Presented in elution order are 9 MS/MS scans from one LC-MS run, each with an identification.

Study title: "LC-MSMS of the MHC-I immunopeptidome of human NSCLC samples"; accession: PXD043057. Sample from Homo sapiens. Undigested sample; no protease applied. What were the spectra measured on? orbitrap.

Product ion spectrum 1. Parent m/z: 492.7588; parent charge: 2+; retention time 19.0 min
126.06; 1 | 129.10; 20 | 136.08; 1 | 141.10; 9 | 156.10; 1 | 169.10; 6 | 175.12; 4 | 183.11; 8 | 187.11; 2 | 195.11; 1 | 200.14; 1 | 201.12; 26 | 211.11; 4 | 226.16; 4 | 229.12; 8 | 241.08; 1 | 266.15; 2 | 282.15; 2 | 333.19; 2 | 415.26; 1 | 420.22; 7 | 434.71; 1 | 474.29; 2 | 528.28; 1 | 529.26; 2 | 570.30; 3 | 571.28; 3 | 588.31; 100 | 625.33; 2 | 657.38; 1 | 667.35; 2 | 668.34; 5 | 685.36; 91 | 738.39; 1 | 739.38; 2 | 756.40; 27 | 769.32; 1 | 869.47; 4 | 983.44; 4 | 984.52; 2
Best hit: EVAPPASGTR (confidence 99%)
PTMs: none
Chemical formula: C41H69N13O15
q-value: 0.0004
Species: Homo sapiens
Peak identities: y1 = 175.12, y3 = 333.19, y4 = 420.22, y6 = 588.31, y7 = 685.36, y8 = 756.40, b2 = 229.12, y6-H2O = 570.30, y6-NH3 = 571.28, y7-H2O = 667.35, y7-NH3 = 668.34, y8-H2O = 738.39, y8-NH3 = 739.38, b2-H2O = 211.11, b3-H2O = 282.15, a2 = 201.12, AP-CO internal = 141.10, AP internal = 169.10, PP internal = 195.11, APP internal = 266.15

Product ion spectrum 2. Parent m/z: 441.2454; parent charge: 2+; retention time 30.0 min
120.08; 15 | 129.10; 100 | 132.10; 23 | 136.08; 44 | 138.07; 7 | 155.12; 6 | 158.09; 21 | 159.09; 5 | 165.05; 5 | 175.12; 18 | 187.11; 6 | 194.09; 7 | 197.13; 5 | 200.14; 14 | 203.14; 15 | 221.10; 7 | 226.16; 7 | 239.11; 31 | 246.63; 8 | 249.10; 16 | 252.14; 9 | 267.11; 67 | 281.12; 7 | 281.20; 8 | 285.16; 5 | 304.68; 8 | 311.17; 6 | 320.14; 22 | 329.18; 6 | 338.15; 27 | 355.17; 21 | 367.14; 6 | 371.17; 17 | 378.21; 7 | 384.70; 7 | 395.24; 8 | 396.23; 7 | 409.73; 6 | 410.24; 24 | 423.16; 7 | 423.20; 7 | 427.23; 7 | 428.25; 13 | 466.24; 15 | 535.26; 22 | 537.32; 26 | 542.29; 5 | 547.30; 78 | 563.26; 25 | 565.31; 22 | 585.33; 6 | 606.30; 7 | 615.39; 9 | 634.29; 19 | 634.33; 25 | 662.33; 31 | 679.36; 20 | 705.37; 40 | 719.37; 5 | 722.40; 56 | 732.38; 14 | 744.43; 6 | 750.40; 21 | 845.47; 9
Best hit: HEAKVNAL (confidence 99%)
PTMs: none
Chemical formula: C38H64N12O12
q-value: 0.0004
Species: Homo sapiens
Peak identities: y1 = 132.10, y2 = 203.14, y6 = 615.39, y7 = 744.43, b2 = 267.11, b3 = 338.15, b4 = 466.24, b5 = 565.31, b6 = 679.36, b7 = 750.40, b2-H2O = 249.10, b3-H2O = 320.14, b5-H2O = 547.30, b6-NH3 = 662.33, b7-H2O = 732.38, a2 = 239.11, a7 = 722.40, VNA internal = 285.16, EAK-H2O internal = 311.17, EAK internal = 329.18, EAKV internal = 428.25

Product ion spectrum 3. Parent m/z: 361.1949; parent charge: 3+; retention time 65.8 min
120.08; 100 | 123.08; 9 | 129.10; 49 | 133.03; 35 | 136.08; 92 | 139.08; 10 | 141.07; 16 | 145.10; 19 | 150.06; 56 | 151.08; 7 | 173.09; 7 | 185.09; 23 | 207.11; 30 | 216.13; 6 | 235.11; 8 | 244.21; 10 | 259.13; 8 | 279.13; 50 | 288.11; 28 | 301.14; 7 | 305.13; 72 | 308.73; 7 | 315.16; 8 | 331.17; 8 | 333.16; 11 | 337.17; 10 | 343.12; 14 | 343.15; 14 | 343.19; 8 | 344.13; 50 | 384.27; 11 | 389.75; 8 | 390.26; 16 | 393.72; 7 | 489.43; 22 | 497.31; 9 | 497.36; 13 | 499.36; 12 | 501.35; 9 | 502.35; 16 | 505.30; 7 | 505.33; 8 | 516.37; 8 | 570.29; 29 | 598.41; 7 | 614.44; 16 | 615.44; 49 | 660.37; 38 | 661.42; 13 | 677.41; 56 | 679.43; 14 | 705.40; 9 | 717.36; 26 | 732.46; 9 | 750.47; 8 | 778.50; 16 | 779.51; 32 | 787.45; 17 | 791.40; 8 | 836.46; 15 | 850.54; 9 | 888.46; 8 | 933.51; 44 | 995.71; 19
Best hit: KSKDFVQVM (confidence 90%)
PTMs: none
Chemical formula: C48H80N12O14S
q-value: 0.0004
Species: Homo sapiens
Peak identities: y1 = 150.06, b2 = 216.13, b6 = 705.40, F immonium = 120.08

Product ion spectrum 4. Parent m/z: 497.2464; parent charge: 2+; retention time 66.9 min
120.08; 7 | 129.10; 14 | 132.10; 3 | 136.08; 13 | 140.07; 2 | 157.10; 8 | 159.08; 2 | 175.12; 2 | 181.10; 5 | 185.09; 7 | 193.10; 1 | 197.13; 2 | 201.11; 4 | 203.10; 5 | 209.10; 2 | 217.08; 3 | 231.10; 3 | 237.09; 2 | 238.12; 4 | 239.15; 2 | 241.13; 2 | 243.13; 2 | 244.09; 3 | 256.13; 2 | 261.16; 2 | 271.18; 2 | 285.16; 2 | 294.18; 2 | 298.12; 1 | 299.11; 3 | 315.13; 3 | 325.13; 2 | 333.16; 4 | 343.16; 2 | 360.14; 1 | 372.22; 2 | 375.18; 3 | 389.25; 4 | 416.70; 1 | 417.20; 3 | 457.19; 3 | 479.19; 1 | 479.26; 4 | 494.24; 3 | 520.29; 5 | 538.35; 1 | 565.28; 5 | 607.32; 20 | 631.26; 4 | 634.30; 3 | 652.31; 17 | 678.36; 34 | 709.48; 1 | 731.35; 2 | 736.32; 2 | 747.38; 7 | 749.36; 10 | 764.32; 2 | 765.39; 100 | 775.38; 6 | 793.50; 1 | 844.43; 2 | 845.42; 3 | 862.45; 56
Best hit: MPSASMTRL (confidence 99%)
PTMs: none
Chemical formula: C40H72N12O13S2
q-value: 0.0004
Species: Homo sapiens
Peak identities: y1 = 132.10, y3 = 389.25, y4 = 520.29, y5 = 607.32, y6 = 678.36, y7 = 765.39, y8 = 862.45, y2-NH3 = 271.18, y3-NH3 = 372.22, y7-H2O = 747.38, y8-H2O = 844.43, y8-NH3 = 845.42, b3-H2O = 298.12, a2 = 201.11, PS-CO internal = 157.10, SA internal = 159.08, PS internal = 185.09, PSA-H2O internal = 238.12, PSA internal = 256.13, PSAS internal = 343.16

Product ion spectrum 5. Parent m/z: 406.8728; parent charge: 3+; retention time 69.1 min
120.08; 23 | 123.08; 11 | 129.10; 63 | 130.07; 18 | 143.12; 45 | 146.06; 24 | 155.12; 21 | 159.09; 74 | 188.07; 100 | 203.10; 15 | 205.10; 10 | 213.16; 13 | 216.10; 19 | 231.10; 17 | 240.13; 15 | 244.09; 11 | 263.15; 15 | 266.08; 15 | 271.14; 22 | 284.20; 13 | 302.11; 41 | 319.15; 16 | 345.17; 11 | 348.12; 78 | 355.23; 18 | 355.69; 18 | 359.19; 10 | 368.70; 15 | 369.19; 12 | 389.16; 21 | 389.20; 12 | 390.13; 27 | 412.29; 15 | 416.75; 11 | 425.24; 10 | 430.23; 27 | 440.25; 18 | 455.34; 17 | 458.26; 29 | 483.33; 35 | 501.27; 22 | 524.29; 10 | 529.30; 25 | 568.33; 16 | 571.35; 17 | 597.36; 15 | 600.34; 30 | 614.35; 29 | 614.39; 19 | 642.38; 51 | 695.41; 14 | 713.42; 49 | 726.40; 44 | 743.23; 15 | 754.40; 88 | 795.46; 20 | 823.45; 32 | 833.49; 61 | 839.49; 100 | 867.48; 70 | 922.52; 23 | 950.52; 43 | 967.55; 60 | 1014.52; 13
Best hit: RPDRQTLM[+15.9949]W (confidence 98%)
PTMs: oxidation on M8
Chemical formula: C52H83N17O15S
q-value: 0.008
Peak identities: y1 = 205.10, b3 = 369.19, b4++ = 263.15, b6 = 754.40, b7 = 867.48, b8 = 1014.52, b6-H2O++ = 368.70, b7-H2O++ = 425.24, b8-CH4SO = 950.52, a6 = 726.40, a7 = 839.49, W immonium = 159.09

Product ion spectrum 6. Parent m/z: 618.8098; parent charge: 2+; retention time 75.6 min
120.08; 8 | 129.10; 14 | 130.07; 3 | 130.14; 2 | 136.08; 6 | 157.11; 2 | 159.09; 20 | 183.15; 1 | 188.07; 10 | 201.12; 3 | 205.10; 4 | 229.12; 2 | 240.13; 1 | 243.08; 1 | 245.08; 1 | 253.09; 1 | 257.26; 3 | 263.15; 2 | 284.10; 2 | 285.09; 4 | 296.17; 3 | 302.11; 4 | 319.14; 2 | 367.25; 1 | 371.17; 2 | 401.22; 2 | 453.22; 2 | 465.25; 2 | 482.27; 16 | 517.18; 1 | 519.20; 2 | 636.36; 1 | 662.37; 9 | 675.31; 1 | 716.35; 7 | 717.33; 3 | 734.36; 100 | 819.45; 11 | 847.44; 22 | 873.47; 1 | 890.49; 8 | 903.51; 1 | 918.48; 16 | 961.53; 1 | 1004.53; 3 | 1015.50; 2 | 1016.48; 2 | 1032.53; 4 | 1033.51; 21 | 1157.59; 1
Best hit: RPIDHDLANW (confidence 99%)
PTMs: none
Chemical formula: C55H81N17O16
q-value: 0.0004
Species: Homo sapiens
Peak identities: y1 = 205.10, y2 = 319.14, b3 = 367.25, b4 = 482.27, b6 = 734.36, b7 = 847.44, b8 = 918.48, b9 = 1032.53, y2-NH3 = 302.11, b4-NH3 = 465.25, b6-H2O = 716.35, b6-NH3 = 717.33, b9-NH3 = 1015.50, a7 = 819.45, a8 = 890.49, a9 = 1004.53, ID-CO internal = 201.12, ID internal = 229.12, DH internal = 253.09, W immonium = 159.09

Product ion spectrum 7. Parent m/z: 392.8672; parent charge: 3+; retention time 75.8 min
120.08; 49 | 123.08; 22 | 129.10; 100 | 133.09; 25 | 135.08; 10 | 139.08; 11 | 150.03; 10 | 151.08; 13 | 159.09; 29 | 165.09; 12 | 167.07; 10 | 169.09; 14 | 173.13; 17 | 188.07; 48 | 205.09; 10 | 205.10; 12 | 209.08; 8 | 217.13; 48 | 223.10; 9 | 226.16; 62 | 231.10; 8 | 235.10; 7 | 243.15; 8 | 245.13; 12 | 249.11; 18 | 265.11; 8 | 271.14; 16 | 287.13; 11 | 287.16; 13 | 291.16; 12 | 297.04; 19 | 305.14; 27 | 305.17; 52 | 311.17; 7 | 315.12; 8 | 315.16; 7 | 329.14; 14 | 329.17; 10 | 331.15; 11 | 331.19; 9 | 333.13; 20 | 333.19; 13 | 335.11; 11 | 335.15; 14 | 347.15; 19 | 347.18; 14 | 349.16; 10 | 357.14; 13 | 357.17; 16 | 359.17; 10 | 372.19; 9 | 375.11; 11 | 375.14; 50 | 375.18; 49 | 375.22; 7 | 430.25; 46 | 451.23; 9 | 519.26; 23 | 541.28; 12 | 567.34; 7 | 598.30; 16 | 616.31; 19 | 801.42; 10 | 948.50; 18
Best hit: MPFNKEPKW (confidence 99%)
PTMs: none
Chemical formula: C56H81N13O13S
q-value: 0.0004
Species: Homo sapiens
Peak identities: y1 = 205.10, y2 = 333.19, y3 = 430.25, y6 = 801.42, y7 = 948.50, y4-H2O = 541.28, y4-H2O++ = 271.14, F immonium = 120.08, W immonium = 159.09

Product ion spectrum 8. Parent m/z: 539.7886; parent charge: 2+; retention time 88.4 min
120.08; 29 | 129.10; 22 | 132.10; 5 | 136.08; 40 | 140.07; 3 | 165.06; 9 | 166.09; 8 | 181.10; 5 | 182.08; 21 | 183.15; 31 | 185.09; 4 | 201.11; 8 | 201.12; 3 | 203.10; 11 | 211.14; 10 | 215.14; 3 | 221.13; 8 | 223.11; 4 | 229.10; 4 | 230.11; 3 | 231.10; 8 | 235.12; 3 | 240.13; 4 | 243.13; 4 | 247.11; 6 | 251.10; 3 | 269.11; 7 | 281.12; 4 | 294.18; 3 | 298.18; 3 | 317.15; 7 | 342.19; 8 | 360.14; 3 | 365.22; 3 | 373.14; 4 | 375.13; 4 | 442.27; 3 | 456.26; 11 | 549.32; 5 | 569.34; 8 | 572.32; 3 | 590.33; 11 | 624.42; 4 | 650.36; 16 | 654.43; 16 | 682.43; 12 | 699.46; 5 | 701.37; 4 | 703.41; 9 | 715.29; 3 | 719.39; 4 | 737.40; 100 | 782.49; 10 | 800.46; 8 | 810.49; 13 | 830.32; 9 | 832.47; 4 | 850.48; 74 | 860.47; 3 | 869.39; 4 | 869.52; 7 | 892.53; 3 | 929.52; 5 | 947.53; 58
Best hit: MPLSTQVRF (confidence 99%)
PTMs: none
Chemical formula: C48H79N13O13S
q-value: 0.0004
Species: Homo sapiens
Peak identities: y1 = 166.09, y4 = 549.32, y5 = 650.36, y6 = 737.40, y7 = 850.48, y8 = 947.53, b2 = 229.10, b3 = 342.19, y6-H2O = 719.39, y7-H2O = 832.47, y8-H2O = 929.52, a2 = 201.11, PL-CO internal = 183.15, LS internal = 201.12, PL internal = 211.14, TQ internal = 230.11, PLS internal = 298.18, STQ internal = 317.15, F immonium = 120.08
Likely interfering peptide: GEIRLLQSY, 2+, precursor 539.80. Ions: y1 = 182.08, y2 = 269.11, b4 = 456.26, b5 = 569.34, b6 = 682.43, b7 = 810.49, y7 = 892.53

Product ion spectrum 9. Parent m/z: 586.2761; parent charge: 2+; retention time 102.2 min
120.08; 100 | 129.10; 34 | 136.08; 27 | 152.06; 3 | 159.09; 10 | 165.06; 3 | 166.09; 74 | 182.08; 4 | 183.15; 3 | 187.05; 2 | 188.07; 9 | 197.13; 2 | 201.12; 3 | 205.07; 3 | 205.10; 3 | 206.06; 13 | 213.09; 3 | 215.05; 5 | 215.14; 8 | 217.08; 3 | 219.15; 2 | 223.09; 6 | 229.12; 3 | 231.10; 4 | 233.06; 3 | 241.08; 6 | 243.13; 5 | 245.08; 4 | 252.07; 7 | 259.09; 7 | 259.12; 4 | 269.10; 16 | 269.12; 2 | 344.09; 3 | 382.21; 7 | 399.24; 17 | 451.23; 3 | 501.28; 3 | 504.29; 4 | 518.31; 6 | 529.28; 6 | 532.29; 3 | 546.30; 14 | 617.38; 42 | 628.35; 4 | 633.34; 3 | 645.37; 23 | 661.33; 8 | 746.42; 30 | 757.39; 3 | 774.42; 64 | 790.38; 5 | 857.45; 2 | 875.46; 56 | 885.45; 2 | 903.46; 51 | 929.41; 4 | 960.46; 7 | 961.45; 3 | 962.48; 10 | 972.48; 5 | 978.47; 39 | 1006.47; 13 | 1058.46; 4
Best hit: LERFVEECF (confidence 99%)
PTMs: none
Chemical formula: C53H78N12O16S
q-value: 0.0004
Species: Homo sapiens
Peak identities: y1 = 166.09, y2 = 269.10, y7 = 929.41, y8 = 1058.46, b2 = 243.13, b3 = 399.24, b4 = 546.30, b5 = 645.37, b6 = 774.42, b7 = 903.46, b8 = 1006.47, b3-NH3 = 382.21, b4-NH3 = 529.28, b5-NH3 = 628.35, b6-NH3 = 757.39, b7-H2O = 885.45, a2 = 215.14, a4 = 518.31, a5 = 617.38, a6 = 746.42, a7 = 875.46, a8 = 978.47, VE-CO internal = 201.12, EC-CO internal = 205.07, EC-H2O internal = 215.05, VE internal = 229.12, EE-CO internal = 231.10, EC internal = 233.06, EE-H2O internal = 241.08, EE internal = 259.09, ERFV internal = 532.29, F immonium = 120.08